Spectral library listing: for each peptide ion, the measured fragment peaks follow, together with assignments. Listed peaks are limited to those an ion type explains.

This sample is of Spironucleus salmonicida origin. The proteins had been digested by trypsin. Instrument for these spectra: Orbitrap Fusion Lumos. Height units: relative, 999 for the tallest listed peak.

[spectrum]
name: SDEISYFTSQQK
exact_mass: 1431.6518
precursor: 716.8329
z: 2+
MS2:
175.070: 93 a2
203.066: 698 b2
275.169: 117 y2
332.108: 787 b3
490.259: 365 y4
738.374: 628 y6
901.437: 417 y7
988.468: 999 y8
Confidence in the match: 99%

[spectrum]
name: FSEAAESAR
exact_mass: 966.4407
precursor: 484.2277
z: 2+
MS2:
120.081: 923 imm. F
158.092: 32 y1-NH3
175.119: 93 y1
183.076: 24 int(EA-H2O)
189.087: 89 int(SE-CO)
199.071: 81 int(SE-H2O)
201.086: 102 int(EA)
207.112: 347 a2
217.082: 107 int(SE)
217.097: 226 b2-H2O
229.129: 23 y2-NH3
235.107: 207 b2
270.108: 24 int(SEA-H2O)
272.123: 24 int(EAA)
288.118: 115 int(SEA)
316.161: 89 y3-NH3
333.187: 270 y3
346.139: 147 b3-H2O
364.150: 31 b3
444.218: 33 y4-H2O
462.231: 280 y4
533.267: 648 y5
604.303: 999 y6
715.337: 150 y7-H2O
733.346: 934 y7
802.367: 131 y8-H2O
820.378: 811 y8
Confidence in the match: 99%

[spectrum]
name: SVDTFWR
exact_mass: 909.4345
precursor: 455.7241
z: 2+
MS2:
120.080: 142 imm. F
159.112: 662 a2
175.118: 38 y1
187.107: 62 b2
344.170: 140 y2-NH3
508.263: 76 y3
609.311: 230 y4
706.329: 117 y5-H2O
724.337: 999 y5
Confidence in the match: 99%

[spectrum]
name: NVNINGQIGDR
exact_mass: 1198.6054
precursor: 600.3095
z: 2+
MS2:
175.119: 71 y1
186.123: 584 a2
200.139: 54 int(NI-CO)
214.118: 261 b2
228.134: 31 int(NI)
328.160: 232 b3
347.166: 63 y3
441.243: 41 b4
460.250: 60 y4
645.330: 295 y6
742.345: 67 y7-NH3
759.373: 892 y7
872.456: 417 y8
969.473: 179 y9-NH3
986.498: 999 y9
Confidence in the match: 99%